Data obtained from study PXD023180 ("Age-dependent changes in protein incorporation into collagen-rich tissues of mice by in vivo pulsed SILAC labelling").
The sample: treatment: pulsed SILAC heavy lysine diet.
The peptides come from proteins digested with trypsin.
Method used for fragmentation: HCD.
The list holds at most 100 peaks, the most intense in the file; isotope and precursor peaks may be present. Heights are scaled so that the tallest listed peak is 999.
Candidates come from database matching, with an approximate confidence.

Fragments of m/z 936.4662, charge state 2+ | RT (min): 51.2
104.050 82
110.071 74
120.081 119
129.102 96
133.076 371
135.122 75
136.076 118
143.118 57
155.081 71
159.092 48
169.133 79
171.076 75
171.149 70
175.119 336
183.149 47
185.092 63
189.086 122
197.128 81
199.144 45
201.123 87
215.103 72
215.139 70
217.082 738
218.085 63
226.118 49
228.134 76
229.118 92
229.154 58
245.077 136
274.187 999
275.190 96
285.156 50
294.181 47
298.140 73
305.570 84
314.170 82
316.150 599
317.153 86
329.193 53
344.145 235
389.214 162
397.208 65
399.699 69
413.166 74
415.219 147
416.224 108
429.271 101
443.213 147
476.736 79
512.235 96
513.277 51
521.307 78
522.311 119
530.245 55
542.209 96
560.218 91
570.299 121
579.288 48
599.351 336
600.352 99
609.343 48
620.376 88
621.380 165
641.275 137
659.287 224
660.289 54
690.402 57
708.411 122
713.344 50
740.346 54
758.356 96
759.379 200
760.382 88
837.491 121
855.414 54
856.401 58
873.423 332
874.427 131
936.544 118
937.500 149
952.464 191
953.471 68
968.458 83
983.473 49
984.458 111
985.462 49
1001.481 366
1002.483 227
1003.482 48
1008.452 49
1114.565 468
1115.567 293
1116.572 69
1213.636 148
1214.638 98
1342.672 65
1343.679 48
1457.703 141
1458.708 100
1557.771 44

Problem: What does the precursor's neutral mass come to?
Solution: 1870.918 Da, which is the difference m/z − 1.00728 multiplied by 2.

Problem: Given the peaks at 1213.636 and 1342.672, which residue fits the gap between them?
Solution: The match is glutamate (E): gap 129.036, residue mass 129.043.

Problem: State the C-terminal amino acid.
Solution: Arginine, R.

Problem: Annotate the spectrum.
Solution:
- 171.15: internal-VV-CO
- 175.12: y1+
- 189.09: a2+
- 199.14: internal-VV
- 201.12: internal-EV-CO
- 215.10: internal-VD
- 217.08: b2+
- 218.09: b2+ M+1
- 229.12: internal-EV
- 245.08: internal-DE
- 274.19: y2+
- 275.19: y2+ M+1
- 298.14: b3-H2O+
- 314.17: internal-VVD
- 316.15: b3+
- 317.15: b3+ M+1
- 344.15: internal-VDE
- 389.21: y3+
- 397.21: b4-H2O+
- 415.22: b4+
- 443.21: internal-EVVD
- 512.24: b5-H2O+
- 530.25: b5+
- 599.35: y5+
- 600.35: y5+ M+1
- 641.28: b6-H2O+
- 659.29: b6+
- 660.29: b6+ M+1
- 740.35: b7-H2O+
- 758.36: b7+
- 759.38: y6+
- 760.38: y6+ M+1
- 855.41: y7-H2O+
- 856.40: y7-NH3+
- 873.42: y7+
- 874.43: y7+ M+1
- 983.47: y8-H2O+
- 984.46: y8-NH3+
- 985.46: y8-NH3+ M+1
- 1001.48: y8+
- 1002.48: y8+ M+1
- 1003.48: y8+ M+2
- 1114.57: y9+
- 1115.57: y9+ M+1
- 1116.57: y9+ M+2
- 1213.64: y10+
- 1214.64: y10+ M+1
- 1342.67: y11+
- 1343.68: y11+ M+1
- 1457.70: y12+
- 1458.71: y12+ M+1

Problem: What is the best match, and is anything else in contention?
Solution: SEVVDEVIQNC[+57.0215]PIDVR
Confidence: 99%
Not ruled out: -

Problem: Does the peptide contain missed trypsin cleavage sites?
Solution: Missed sites: 0.

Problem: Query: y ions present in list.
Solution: y1, y2, y3, y5, y6, y7, y8, y9, y10, y11 and y12.

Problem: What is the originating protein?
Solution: Actin-related protein 3 (Actr3, Q99JY9), residues 297 to 312.

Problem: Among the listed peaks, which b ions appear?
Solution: b2, b3, b4, b5, b6 and b7.